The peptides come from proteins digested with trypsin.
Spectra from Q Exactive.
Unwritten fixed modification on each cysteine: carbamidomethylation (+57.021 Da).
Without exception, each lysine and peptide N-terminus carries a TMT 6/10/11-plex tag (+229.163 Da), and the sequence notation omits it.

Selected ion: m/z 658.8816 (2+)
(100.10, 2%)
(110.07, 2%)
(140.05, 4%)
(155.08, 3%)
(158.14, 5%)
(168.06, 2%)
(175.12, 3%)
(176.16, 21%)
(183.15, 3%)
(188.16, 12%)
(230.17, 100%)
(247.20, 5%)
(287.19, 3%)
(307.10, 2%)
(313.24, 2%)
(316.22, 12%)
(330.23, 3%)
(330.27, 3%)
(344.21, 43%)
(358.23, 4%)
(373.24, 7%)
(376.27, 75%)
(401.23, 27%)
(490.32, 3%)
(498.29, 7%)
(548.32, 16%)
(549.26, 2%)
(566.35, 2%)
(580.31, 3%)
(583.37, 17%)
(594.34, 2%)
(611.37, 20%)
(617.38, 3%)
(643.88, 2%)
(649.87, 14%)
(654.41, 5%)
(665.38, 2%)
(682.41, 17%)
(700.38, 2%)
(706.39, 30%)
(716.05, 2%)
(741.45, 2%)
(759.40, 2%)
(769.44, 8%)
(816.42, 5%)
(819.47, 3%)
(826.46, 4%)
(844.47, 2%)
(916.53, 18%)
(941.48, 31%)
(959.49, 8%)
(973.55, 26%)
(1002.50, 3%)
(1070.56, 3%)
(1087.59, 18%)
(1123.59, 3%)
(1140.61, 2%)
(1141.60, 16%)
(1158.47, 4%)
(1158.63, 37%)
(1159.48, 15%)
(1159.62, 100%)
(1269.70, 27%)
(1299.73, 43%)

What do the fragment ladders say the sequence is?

Given a precursor m/z of 658.8816 and a charge of 2+, the neutral mass equals 1315.749 Da.

The y ions, taken from the C-terminus, build up from water plus a proton (19.018):
y1 376.27: +357.25 = K(+229.16)
y3 548.32: +172.05 = a gap, perhaps D + G
y5 706.39: +158.07 = a gap, perhaps A + S, or G + T
y6 819.47: +113.08 = L/I
y7 916.53: +97.06 = P
y8 973.55: +57.02 = G
What is left from the last y ion to MH+: 343.21 = N with the terminal +229.16

b series, N-terminal residue first, counted from a proton (1.007):
b1 344.21: +343.20 = N with the terminal +229.16
b2 401.23: +57.02 = G
b3 498.29: +97.06 = P
b4 611.37: +113.08 = L/I
b5 682.41: +71.04 = A
b6 769.44: +87.03 = S
b7 826.46: +57.02 = G
b8 941.48: +115.02 = D
Gap from the last b ion to MH+ - H2O: 357.27 = K(+229.16)

The peptide in the match is NGPIASGDK, at 1315.750 Da by calculation. Note that the steps do not separate L from I.

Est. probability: 0.99
Fragment ions: 230.17: cleaved tag, 376.27: y1, 344.21: b1, 941.48: b8, 706.39: y5, 401.23: b2, 973.55: y8, 611.37: b4, 916.53: y7, 682.41: b5, 583.37: a4, 548.32: y3, 649.87: prec-H2O++, 316.22: a1, 769.44: b6, 373.24: a2, 498.29: b3, 654.41: a5, 826.46: b7, 155.08: internal GP, 819.47: y6, 594.34: b4-NH3, 665.38: b5-NH3, 741.45: a6